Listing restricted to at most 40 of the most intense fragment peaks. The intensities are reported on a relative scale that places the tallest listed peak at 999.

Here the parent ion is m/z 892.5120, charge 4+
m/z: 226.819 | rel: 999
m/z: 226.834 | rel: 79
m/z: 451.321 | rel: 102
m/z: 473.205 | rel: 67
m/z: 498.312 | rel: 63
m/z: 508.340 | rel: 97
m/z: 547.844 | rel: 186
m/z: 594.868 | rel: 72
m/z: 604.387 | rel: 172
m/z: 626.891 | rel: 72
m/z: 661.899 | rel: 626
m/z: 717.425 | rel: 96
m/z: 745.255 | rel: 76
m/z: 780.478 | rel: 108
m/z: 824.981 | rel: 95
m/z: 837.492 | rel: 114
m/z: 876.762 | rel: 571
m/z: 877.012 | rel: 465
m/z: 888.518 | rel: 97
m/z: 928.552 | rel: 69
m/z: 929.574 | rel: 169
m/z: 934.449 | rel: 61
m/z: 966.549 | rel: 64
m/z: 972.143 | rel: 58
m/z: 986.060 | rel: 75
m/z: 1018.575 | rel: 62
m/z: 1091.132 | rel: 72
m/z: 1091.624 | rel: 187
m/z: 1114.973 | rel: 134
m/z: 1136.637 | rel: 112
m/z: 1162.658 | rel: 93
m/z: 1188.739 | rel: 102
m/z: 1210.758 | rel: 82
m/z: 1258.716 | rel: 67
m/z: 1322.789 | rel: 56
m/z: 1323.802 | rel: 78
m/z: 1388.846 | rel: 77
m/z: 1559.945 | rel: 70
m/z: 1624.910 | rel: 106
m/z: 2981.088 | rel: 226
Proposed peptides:
1) (tmtpro)-SK(tmtpro)GNVIDPLDM(ox)VDGISLPELLEK(tmtpro)R, highly likely
Precursor error: -0.6 ppm
Bond coverage: 7 of 23
Order not fixed by the main ion series: S1-N4, P8-V12, D13-I15, S16-L17, P18-R24
Fragment assignments: internal PLDM(ox) 473.21 | b4^2 498.31 | b5^2 547.84 | y7^2 594.87 | b6^2 604.39 | b7^2 661.90 | y12^2 837.49 | y7 1188.74 | b7 1322.79 | b7 13C 1323.80 | y9 1388.85

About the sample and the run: Enzyme used for proteolysis: trypsin. Recorded on Orbitrap Fusion Lumos.